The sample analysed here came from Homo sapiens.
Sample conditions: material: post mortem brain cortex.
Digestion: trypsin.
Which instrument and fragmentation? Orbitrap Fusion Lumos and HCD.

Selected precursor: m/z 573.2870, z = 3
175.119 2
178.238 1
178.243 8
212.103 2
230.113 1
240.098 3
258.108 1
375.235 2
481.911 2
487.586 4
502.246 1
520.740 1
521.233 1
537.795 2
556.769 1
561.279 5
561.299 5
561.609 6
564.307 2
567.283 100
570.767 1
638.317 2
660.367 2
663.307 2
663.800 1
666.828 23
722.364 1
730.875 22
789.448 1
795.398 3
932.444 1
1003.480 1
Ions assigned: 175.119 y_1 | 375.235 y_3 | 561.299 y_5 | 660.367 y_6 | 638.317 y_12^2+ | 666.828 y_13^2+ | 730.875 y_14^2+ | 487.586 y_14^3+ | 795.398 y_15^2+ | 258.108 b_2 | 722.364 y_14-NH3^2+ | 240.098 b_2-H2O | 520.740 b_10-H2O^2+ | 521.233 b_10-NH3^2+ | 570.767 b_11-NH3^2+ | 663.307 b_13-H2O^2+ | 663.800 b_13-NH3^2+ | 230.113 a_2 | 567.283 precursor-H2O^3+
Best candidate: QEKGGSRGEEVGELSR [0.99]
Elemental formula: C68H116N24O28 | Calculated mass: 1716.8391 Da | Intensity explained: 84% | Bonds covered: 8 of 15 | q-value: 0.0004 | Source protein: 2',3'-cyclic-nucleotide 3'-phosphodiesterase (CNP, P09543) | Precursor neutral mass: 1716.839 Da